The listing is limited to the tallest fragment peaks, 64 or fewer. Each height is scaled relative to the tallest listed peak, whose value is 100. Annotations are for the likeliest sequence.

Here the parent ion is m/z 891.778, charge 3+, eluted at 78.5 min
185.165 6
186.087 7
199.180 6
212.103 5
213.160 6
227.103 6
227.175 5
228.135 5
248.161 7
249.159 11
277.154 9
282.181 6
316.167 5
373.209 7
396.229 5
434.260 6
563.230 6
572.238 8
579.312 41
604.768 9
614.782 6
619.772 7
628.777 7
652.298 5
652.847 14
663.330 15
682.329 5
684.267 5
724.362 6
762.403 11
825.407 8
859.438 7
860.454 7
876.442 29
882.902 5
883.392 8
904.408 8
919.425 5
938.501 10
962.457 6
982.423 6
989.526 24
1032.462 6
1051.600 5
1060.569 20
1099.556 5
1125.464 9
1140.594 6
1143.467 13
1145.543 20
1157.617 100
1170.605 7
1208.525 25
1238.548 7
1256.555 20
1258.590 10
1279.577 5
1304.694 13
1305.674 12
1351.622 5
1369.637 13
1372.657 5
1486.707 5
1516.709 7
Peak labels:
ion	m/z
int(LL-CO)	199.180
int(LL)	227.175
int(IN)	228.135
y2	248.161
a2	249.159
b2	277.154
int(PAI)	282.181
int(FPA)	316.167
y4	434.260
b9-H2O++	563.230
b9++	572.238
y11++	579.312
b10-H2O++	619.772
b10++	628.777
y12++	652.847
y6	663.330
b5	684.267
y7	762.403
y8	876.442
y9	989.526
y10	1060.569
b9-H2O	1125.464
y11-NH3	1140.594
b9	1143.467
y11	1157.617
b10-H2O	1238.548
b10	1256.555
y12	1304.694
b11-H2O	1351.622
b11	1369.637
b12	1516.709
Putative peptide: LYMM(+15.99)EKDESLLFPAINVNDSVTK [possible, 60%]; or LYM(+15.99)MEKDESLLFPAINVNDSVTK [unlikely, 35%]
The doubt is over which residue is modified.
Protein: Adenosylhomocysteinase (SAH1, D7G8Q4)
Position in protein: 209-231
Species: Ectocarpus siliculosus
Precursor neutral mass: 2672.312 Da

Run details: The sample was taken from Ectocarpus siliculosus. Sample conditions: strain: Ec32; material: histones from isolated nuclei; extract: acid-extracted histones, SDS-PAGE gel band, protease digest. The proteins had been digested by trypsin. These are HCD spectra acquired on Q Exactive HF-X.